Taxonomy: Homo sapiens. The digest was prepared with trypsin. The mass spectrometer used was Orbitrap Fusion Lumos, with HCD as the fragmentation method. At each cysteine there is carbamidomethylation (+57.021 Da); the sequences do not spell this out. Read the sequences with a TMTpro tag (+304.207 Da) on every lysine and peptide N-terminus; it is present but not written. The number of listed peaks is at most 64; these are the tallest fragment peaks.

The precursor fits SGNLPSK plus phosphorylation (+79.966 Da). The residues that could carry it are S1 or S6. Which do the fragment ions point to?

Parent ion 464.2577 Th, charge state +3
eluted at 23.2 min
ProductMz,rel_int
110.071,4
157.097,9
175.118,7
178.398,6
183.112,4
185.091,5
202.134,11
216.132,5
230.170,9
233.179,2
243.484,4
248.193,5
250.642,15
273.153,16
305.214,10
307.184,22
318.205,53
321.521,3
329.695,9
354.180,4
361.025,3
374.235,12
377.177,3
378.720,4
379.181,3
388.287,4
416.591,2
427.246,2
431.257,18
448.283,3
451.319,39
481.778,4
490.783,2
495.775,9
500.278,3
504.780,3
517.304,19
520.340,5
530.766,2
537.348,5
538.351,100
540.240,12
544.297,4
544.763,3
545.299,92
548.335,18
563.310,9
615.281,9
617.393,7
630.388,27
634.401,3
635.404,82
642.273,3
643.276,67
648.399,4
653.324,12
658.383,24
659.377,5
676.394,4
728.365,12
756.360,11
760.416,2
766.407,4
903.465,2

S(ph)GNLPSK, with S1 as the site. Looking at y2 at 538.351, y3 at 635.404 and b3 at 643.276, the match is with S1, not with S6.

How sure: very high, 99%
Peak identities: {"451.319": "y1", "538.351": "y2", "635.404": "y3", "318.205": "y3++", "643.276": "b3", "756.360": "b4", "520.340": "y2-H2O", "617.393": "y3-H2O", "431.257": "b2-H3PO4", "545.299": "b3-H3PO4", "658.383": "b4-H3PO4", "615.281": "a3", "728.365": "a4", "157.097": "int. PS-CO", "185.091": "int. PS", "305.214": "tag ion"}